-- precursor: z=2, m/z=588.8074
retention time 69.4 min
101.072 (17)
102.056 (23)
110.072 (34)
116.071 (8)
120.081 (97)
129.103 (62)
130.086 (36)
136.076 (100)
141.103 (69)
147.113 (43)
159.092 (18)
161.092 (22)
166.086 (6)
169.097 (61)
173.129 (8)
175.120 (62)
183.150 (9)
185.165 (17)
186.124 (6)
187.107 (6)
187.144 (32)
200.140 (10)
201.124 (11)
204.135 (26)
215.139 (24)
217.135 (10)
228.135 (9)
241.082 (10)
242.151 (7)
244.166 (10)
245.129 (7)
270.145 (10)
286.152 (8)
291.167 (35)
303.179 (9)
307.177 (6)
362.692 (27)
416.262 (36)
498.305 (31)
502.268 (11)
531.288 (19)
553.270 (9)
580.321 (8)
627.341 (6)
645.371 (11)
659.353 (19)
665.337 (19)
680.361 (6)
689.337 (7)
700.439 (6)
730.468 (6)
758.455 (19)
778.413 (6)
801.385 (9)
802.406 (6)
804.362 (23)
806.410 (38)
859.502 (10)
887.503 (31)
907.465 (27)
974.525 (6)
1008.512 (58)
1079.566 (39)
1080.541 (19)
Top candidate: PATTFQDIQR, probability 90%
Formula: C51H81N15O17
Calculated mass: 1175.5935 Da
Taxon: Homo sapiens
Precursor neutral mass: 1175.600 Da
Order not fixed by the main ion series: none
Marked peaks:
Q immonium 101.072
F immonium 120.081
a2 141.103
b2 169.097
y1 175.120
a3 242.151
b3 270.145
y2-NH3 286.152
y2 303.179
y3 416.262
y4 531.288
y5 659.353
y6 806.410
y7 907.465
y8 1008.512
y9 1079.566

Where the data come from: The sample material stems from Homo sapiens. Recorded for this sample: material: kidney tissue; method: LC-MS/MS, Q Exactive HF. Fragmented using HCD.